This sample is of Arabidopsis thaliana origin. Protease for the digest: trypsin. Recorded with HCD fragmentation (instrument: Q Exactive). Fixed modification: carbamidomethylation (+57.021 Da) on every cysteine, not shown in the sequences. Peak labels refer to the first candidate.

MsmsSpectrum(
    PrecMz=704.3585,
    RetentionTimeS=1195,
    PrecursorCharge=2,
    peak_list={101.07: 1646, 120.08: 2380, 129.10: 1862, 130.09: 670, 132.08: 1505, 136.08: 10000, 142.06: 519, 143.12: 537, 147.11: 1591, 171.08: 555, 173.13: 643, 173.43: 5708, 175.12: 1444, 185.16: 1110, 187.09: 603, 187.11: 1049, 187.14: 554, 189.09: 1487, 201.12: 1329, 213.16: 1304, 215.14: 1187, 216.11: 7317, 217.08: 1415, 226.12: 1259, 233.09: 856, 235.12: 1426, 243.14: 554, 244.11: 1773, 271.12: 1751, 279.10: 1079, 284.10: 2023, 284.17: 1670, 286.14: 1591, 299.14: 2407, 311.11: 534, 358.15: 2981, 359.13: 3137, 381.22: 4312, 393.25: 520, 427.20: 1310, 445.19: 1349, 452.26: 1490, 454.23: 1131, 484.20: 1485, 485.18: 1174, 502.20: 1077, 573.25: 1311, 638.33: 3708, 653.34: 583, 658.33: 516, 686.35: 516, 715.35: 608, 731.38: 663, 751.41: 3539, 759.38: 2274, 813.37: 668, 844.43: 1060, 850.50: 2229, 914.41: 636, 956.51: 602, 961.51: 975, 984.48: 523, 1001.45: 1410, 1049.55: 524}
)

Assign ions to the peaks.
Q immonium	101.07
y1-H2O	129.10
y1-NH3	130.09
y1	147.11
a2	216.11
b2	244.11
y2	284.17
b3	359.13
y3	381.22
y4	452.26
y6	638.33
y7	751.41
y9-NH3	961.51

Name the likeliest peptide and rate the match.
{"GWDAQVLGEAPHK": "near certain"}